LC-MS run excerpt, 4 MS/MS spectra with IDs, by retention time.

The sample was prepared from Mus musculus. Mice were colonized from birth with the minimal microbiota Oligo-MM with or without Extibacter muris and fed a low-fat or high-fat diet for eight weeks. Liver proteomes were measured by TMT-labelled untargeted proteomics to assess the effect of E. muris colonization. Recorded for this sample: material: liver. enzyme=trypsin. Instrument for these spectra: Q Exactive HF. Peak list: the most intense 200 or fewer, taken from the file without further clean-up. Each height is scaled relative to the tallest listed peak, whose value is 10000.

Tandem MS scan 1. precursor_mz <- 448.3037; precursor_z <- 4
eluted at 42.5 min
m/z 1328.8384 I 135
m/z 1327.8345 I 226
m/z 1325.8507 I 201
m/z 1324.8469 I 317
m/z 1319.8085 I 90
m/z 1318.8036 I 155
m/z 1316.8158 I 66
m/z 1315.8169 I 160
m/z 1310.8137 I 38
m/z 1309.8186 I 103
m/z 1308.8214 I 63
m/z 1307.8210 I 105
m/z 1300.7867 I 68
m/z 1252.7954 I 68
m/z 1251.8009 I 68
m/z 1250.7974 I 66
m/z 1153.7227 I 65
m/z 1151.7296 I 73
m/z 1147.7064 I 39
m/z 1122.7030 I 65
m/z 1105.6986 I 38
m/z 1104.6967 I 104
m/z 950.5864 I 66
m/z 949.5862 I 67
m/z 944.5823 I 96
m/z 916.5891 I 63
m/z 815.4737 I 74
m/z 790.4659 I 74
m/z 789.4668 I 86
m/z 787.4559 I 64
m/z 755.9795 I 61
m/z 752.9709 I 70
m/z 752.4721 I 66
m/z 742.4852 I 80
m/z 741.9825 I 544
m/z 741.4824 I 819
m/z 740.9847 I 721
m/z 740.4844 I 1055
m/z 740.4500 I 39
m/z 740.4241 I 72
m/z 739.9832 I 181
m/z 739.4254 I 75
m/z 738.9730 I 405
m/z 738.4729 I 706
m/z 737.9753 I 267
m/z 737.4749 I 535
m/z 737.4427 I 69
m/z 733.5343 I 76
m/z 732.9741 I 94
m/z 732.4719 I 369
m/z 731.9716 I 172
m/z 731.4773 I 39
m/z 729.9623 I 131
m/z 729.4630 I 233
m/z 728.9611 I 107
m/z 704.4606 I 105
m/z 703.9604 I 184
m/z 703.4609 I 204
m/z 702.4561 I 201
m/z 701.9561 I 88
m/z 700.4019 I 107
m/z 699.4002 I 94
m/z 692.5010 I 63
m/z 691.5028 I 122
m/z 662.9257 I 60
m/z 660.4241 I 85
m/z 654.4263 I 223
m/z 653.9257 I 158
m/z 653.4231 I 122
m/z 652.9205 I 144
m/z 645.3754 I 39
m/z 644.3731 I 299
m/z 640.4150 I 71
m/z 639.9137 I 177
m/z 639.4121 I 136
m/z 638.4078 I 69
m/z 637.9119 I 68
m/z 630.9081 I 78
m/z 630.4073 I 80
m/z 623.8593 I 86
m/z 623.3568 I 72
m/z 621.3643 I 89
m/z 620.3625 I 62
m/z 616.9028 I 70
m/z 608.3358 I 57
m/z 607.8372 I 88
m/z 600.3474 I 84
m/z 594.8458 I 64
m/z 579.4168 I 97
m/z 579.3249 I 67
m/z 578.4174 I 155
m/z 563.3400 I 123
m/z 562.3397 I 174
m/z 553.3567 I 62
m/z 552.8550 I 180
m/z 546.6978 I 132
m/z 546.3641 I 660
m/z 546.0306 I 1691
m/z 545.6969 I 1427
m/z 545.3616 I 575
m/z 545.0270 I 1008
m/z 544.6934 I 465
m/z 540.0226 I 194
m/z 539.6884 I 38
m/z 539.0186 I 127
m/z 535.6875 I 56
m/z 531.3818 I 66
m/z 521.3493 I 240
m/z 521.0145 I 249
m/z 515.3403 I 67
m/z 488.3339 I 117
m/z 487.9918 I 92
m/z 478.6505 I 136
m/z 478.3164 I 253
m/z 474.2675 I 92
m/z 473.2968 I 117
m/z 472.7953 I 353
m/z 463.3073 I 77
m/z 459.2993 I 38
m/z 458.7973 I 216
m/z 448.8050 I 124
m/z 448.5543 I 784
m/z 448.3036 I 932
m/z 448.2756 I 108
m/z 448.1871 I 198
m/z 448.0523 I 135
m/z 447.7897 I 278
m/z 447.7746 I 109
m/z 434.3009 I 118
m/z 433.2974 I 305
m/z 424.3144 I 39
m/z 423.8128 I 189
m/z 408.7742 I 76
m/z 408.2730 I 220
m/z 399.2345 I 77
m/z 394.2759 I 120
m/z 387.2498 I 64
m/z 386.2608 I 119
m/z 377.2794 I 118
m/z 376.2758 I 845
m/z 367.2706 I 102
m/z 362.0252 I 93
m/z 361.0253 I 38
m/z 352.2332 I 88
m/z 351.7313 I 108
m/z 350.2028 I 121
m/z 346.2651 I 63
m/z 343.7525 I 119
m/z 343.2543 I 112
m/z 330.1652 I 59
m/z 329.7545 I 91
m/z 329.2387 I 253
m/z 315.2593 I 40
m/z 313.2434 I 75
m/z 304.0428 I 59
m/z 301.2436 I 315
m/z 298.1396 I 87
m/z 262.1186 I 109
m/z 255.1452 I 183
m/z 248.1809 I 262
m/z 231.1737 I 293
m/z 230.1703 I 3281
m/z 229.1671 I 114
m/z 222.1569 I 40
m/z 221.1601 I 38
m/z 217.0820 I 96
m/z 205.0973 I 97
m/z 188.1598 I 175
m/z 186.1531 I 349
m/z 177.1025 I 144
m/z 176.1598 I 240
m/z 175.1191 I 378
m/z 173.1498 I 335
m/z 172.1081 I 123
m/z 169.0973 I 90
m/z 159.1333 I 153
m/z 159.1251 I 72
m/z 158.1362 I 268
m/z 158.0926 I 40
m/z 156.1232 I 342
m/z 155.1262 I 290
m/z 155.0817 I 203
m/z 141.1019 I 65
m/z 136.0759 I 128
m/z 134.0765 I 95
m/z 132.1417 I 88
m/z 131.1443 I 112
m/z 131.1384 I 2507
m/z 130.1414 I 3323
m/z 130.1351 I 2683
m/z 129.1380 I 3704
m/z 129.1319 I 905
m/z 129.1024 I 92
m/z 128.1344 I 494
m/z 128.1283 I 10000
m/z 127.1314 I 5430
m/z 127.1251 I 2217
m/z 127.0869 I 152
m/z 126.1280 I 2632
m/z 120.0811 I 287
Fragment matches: reporter (126.13), reporter (127.13), reporter (127.13), reporter (128.13), reporter (128.13), reporter (129.13), reporter (129.14), reporter (130.14), reporter (130.14), reporter (131.14), reporter (131.14), reporter isotope (132.14), tag ion (230.17), tag ion isotope (231.17), a1 (301.24), b1 (329.24), b2++ (343.75), y2++ (367.27), y1 (376.28), y1 isotope (377.28), b3++ (408.27), b3++ isotope (408.77), y3++ (423.81), y3++ isotope (424.31), p++++ (448.30), p++++ isotope (448.55), p++++ 2nd isotope (448.81), b4++ (472.80), b4++ isotope (473.30), y6+++ (487.99), y4++ (488.33), y5++ (552.86), y5++ isotope (553.36), y6++ (731.48), y2 (733.53), a4 (916.59), b4 (944.58), y5 (1104.70), y5 isotope (1105.70)
Interpretation: (tmt)-VK(tmt)EEIK(tmt)K(tmt) [good]
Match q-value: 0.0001

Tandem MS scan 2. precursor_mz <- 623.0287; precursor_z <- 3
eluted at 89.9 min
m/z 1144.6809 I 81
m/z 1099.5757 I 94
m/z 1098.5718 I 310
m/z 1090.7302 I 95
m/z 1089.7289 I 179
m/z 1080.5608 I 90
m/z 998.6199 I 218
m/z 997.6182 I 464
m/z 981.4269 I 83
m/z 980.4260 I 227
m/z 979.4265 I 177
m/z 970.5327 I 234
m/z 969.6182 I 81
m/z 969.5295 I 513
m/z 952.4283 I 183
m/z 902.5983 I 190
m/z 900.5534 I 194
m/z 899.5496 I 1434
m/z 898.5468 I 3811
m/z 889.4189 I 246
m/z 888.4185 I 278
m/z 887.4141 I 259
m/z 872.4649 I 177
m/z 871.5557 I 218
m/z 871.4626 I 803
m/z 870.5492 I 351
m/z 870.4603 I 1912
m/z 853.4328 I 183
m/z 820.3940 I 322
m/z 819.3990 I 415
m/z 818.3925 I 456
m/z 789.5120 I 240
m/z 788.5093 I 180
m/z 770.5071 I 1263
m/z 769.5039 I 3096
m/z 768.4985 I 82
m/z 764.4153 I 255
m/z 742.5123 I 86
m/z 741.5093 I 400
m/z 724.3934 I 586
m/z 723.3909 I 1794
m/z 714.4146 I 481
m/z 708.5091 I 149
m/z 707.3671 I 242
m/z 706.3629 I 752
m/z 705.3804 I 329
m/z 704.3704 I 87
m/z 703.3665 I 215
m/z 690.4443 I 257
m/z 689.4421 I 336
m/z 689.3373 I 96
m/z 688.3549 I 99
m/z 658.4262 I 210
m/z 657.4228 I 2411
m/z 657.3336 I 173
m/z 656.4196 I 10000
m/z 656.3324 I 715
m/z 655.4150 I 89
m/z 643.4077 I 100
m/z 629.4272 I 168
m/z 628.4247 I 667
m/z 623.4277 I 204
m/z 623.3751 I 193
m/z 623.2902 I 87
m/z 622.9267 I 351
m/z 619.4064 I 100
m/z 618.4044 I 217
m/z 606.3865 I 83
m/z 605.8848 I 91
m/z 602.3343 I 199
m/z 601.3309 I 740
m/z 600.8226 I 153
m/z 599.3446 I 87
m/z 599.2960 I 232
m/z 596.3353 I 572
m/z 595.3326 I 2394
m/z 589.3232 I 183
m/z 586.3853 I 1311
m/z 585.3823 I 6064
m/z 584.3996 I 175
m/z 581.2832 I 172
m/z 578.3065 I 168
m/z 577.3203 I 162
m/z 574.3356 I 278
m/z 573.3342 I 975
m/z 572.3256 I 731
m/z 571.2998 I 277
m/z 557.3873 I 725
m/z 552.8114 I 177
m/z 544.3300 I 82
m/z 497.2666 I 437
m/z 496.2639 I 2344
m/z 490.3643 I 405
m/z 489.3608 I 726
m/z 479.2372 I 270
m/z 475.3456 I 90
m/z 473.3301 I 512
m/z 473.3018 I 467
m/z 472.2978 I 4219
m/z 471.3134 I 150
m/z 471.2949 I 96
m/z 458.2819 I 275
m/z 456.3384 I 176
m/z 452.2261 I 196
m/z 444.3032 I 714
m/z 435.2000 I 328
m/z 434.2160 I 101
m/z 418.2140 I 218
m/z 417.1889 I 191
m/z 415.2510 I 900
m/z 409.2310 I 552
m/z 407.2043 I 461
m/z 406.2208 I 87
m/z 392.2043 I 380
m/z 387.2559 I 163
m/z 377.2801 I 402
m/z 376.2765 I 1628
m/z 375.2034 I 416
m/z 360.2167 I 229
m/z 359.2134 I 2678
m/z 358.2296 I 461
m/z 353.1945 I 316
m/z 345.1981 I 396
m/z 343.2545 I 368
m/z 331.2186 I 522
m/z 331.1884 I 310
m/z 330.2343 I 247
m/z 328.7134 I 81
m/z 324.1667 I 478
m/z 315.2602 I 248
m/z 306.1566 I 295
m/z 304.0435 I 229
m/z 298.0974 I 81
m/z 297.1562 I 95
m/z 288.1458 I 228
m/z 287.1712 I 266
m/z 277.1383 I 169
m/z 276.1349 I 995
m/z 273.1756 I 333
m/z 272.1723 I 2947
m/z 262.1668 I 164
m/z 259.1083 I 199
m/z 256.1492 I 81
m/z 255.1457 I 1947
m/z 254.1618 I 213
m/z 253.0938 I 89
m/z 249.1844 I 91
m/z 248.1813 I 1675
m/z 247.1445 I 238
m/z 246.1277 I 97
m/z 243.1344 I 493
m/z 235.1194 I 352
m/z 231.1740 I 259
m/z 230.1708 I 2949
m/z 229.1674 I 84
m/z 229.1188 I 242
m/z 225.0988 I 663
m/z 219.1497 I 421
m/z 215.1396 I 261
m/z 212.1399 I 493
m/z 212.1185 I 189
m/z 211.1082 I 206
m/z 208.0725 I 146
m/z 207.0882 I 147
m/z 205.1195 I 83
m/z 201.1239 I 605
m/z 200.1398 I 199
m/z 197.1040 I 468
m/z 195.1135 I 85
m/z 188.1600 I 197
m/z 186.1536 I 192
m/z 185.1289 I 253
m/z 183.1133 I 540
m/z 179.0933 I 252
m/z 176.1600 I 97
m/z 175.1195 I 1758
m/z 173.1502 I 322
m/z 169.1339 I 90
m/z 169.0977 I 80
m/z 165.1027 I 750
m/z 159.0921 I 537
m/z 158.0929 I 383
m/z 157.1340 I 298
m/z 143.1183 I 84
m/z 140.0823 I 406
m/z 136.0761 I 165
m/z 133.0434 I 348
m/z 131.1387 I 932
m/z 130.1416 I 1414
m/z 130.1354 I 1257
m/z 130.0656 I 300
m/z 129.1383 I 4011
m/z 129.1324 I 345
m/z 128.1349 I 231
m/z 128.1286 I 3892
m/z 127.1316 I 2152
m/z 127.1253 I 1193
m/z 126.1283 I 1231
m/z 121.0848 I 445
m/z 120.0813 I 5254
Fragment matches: F immonium (120.08), F immonium isotope (121.08), reporter (126.13), reporter (127.13), reporter (127.13), reporter (128.13), reporter (128.13), reporter (129.13), reporter (129.14), reporter (130.14), reporter (130.14), reporter (131.14), internal LA-CO (157.13), y1-NH3 (158.09), y1 (175.12), internal LA (185.13), internal SH-CO (197.10), internal EV-CO (201.12), y3++ (205.12), internal SH-H2O (207.09), internal EV-H2O (211.11), internal LE-CO (215.14), internal VF-CO (219.15), internal SH (225.10), internal EV (229.12), tag ion (230.17), tag ion isotope (231.17), internal HP (235.12), internal LE (243.13), internal VF (247.14), y2-H2O (254.16), y2-NH3 (255.15), y2-NH3 isotope (256.15), y2 (272.17), y2 isotope (273.18), internal FQ (276.13), internal FQ isotope (277.14), internal VSH-H2O (306.16), internal VSH (324.17), a1 (331.22), y6-H2O++ (353.19), b1 (359.21), b1 isotope (360.22), internal VFQ (375.20), y3-NH3 (392.20), y3 (409.23), a2 (444.30), internal QVSH (452.23), b2 (472.30), b2 isotope (473.30), y4-NH3 (479.24), y4 (496.26), y4 isotope (497.27), a3 (557.39), y5-H2O (577.32), y5-NH3 (578.31), b3 (585.38), b3 isotope (586.39), y5 (595.33), y5 isotope (596.34), a4 (628.42), a4 isotope (629.43), b4 (656.42), b4 isotope (657.42), b4 2nd isotope (658.43), y6-H2O (705.38), y6-NH3 (706.36), y6-NH3 isotope (707.37), y6 (723.39), y6 isotope (724.39), a5 (741.51), a5 isotope (742.51), b5 (769.50), b5 isotope (770.51), y7-NH3 (853.43), y7 (870.46), a6 (870.55), y7 isotope (871.46), a6 isotope (871.56), y7 2nd isotope (872.46), b6 (898.55), b6 isotope (899.55), b6 2nd isotope (900.55), y8 (969.53), a7 (969.62), y8 isotope (970.53), b7 (997.62), b7 isotope (998.62), y9-H2O (1080.56), y9 (1098.57), y9 isotope (1099.58), b8 (1144.68)
Interpretation: (tmt)-ELLALEVFQVSHPR [firm]
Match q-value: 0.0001

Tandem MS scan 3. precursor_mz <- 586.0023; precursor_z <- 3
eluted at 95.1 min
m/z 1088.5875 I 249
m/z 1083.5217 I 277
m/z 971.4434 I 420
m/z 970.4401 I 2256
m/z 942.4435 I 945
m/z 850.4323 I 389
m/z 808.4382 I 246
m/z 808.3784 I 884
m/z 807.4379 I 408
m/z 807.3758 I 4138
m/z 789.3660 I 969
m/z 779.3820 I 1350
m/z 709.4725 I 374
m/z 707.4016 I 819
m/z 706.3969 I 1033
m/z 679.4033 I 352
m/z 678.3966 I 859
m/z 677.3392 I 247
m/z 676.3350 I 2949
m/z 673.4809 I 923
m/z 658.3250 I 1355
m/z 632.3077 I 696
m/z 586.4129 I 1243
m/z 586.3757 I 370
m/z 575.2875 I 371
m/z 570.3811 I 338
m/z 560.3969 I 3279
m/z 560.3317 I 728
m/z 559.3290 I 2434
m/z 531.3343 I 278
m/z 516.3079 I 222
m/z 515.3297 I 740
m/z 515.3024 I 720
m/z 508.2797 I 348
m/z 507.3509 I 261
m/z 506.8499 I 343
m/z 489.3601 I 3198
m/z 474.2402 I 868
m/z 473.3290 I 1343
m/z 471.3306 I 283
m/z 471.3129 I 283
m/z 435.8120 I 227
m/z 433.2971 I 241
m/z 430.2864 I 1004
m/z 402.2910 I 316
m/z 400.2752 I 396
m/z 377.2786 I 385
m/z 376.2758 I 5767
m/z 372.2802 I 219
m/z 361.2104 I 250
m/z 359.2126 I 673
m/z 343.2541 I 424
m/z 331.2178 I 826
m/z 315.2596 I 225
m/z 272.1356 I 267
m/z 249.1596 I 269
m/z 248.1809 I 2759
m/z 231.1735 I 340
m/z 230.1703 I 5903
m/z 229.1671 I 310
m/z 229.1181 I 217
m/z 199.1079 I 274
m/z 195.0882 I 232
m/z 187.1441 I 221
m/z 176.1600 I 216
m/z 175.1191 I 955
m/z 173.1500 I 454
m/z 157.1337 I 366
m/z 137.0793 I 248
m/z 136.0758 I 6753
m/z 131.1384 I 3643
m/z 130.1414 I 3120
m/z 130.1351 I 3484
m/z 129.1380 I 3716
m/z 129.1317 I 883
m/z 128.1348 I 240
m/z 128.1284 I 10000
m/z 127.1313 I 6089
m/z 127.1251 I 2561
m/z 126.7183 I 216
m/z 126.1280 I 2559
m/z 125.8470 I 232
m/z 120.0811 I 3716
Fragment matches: reporter (126.13), reporter (127.13), reporter (127.13), reporter (128.13), reporter (128.13), reporter (129.13), reporter (129.14), reporter (130.14), reporter (130.14), reporter (131.14), Y immonium (136.08), Y immonium isotope (137.08), tag ion (230.17), tag ion isotope (231.17), a1 (331.22), b1 (359.21), y1 (376.28), y1 isotope (377.28), b2 (474.24), y2 (489.36), y3 (560.40), b3 (575.29), b4-H2O (658.33), y4 (673.48), b4 (676.34), b4 isotope (677.34), a5 (779.38), b5-H2O (789.37), b5 (807.38), b5 isotope (808.38), a6 (942.44), b6 (970.44), b6 isotope (971.44), b7 (1083.52)
Interpretation: (tmt)-EDTTMYLLALK(tmt) [firm]
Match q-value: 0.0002

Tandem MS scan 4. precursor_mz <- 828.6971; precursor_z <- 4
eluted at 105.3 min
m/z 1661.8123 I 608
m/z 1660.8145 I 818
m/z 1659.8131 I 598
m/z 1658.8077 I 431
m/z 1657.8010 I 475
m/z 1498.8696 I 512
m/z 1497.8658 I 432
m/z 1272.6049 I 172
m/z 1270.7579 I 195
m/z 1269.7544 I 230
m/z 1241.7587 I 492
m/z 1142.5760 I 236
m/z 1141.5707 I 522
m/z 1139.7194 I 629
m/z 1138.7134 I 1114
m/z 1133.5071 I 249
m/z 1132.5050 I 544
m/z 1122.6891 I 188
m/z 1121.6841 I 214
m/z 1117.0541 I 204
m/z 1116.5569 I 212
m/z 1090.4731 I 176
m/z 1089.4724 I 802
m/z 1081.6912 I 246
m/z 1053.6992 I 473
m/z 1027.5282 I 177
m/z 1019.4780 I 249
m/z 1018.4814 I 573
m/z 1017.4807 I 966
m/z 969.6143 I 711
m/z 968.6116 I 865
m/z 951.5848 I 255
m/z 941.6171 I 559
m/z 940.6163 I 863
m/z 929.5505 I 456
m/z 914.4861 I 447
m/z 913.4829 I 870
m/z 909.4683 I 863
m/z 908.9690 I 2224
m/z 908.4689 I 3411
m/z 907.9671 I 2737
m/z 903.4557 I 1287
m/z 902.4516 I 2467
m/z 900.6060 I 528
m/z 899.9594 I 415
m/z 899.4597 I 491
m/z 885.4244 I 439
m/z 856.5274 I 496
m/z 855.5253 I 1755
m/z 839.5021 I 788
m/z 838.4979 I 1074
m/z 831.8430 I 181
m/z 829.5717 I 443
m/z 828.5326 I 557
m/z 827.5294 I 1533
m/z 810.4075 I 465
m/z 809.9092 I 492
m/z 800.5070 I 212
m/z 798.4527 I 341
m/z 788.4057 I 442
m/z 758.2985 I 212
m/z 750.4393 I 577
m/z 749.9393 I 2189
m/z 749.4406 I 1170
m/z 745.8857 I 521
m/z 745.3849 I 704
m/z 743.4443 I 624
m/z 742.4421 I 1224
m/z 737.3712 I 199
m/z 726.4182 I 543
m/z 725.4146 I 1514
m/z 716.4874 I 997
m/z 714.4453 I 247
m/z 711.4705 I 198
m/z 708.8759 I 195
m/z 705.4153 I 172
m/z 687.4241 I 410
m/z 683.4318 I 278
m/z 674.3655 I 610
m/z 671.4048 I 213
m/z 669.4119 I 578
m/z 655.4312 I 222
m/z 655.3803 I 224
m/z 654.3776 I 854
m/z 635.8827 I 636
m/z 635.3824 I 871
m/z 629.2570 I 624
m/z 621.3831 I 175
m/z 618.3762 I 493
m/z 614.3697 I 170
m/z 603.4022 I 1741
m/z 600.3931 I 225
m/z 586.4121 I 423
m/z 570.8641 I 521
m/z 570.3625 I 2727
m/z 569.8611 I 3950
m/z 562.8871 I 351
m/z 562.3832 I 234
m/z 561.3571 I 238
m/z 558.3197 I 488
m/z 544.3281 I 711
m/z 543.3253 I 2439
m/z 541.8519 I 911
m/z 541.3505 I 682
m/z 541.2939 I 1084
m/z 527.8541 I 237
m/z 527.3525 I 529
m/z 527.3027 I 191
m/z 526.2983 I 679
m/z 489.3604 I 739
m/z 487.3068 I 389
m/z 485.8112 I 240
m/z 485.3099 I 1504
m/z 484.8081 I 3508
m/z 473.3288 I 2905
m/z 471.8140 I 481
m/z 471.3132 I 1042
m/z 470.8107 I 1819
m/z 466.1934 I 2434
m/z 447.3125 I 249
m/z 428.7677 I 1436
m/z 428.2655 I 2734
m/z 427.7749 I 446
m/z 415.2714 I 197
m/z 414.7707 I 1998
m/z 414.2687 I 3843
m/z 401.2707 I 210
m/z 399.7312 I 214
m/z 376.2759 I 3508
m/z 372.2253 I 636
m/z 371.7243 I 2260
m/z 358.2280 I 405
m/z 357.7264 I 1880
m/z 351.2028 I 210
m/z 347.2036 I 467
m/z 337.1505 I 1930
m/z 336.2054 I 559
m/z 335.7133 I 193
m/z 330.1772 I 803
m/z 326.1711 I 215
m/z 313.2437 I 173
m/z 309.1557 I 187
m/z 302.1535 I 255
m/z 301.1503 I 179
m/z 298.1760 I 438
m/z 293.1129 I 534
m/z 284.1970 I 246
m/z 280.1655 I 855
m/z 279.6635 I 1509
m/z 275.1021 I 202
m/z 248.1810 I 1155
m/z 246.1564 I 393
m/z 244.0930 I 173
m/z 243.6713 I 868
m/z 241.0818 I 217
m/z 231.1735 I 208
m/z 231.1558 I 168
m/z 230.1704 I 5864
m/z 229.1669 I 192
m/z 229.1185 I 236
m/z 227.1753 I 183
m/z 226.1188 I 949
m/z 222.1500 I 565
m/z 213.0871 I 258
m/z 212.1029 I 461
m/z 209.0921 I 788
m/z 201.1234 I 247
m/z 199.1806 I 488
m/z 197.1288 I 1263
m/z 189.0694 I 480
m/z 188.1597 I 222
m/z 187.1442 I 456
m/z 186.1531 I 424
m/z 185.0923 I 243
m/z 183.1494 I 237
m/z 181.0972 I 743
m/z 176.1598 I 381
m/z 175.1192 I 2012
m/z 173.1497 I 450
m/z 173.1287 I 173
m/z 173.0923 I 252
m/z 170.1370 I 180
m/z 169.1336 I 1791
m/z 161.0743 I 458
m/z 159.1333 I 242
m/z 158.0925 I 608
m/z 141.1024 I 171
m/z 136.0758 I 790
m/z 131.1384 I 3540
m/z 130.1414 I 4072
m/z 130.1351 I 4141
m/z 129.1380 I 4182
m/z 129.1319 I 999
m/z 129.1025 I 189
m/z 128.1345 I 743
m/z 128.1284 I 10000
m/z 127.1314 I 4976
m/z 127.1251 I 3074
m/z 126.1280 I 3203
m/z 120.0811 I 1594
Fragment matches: reporter (126.13), reporter (127.13), reporter (127.13), reporter (128.13), reporter (128.13), reporter (129.13), reporter (129.14), reporter (130.14), reporter (130.14), reporter (131.14), y1-NH3 (158.09), internal GM-CO (161.07), internal PV-CO (169.13), internal PV-CO isotope (170.14), internal TA (173.09), internal VT-CO (173.13), y1 (175.12), internal DP-CO (185.09), internal GM (189.07), internal PV (197.13), internal IL-CO (199.18), internal VT (201.12), internal DP (213.09), b2++ (222.15), internal IL (227.18), internal DL (229.12), tag ion (230.17), tag ion isotope (231.17), y2 (246.16), b3++ (279.66), internal PVT-H2O (280.17), internal LLG (284.20), internal PVT (298.18), internal LGM (302.15), internal LDP (326.17), y3-NH3 (330.18), b4++ (336.21), y3 (347.20), b5++ (371.72), b5++ isotope (372.23), b6++ (428.27), b6++ isotope (428.77), b7++ (484.81), b7++ isotope (485.31), b7++ 2nd isotope (485.81), internal EK(tmt) (487.31), y5-NH3 (526.30), y5-NH3 isotope (527.30), b3-NH3 (541.29), b8++ (541.35), b8++ isotope (541.85), y5 (543.33), y5 isotope (544.33), b3 (558.32), b9++ (569.86), b9++ isotope (570.36), b9++ 2nd isotope (570.86), b10++ (635.38), b10++ isotope (635.88), b4-NH3 (654.38), b4-NH3 isotope (655.38), b4 (671.40), y6 (674.37), internal PVEK(tmt) (683.43), a5 (714.45), b5-NH3 (725.41), b5-NH3 isotope (726.42), b5 (742.44), b5 isotope (743.44), y11++ (745.38), y11++ isotope (745.89), b12++ (749.44), y7 (788.41), internal PVEK(tmt)D (798.45), y12++ (809.91), y12++ isotope (810.41), a6 (827.53), a6 isotope (828.53), b6-NH3 (838.50), b6-NH3 isotope (839.50), b6 (855.53), b6 isotope (856.53), y8-NH3 (885.42), y14-NH3++ (899.46), y14-NH3++ isotope (899.96), y8 (902.45), y8 isotope (903.46), y14++ (907.97), y14++ isotope (908.47), y14++ 2nd isotope (908.97), y14++ 3rd isotope (909.47), internal PVEK(tmt)DD (913.48), internal PVEK(tmt)DD isotope (914.49), a7 (940.62), a7 isotope (941.62), b7-NH3 (951.58), b7 (968.61), b7 isotope (969.61), y9 (1017.48), y9 isotope (1018.48), y9 2nd isotope (1019.48), a8 (1053.70), b8 (1081.69), b9-NH3 (1121.68), b9-NH3 isotope (1122.69), y10 (1132.51), y10 isotope (1133.51), b9 (1138.71), b9 isotope (1139.72), a10 (1241.76), b10 (1269.75), b10 isotope (1270.76), b12 (1497.87), b12 isotope (1498.87)
Interpretation: (tmt)-GRDLAILLGMLDPVEK(tmt)DDNNMPVTAR [good]
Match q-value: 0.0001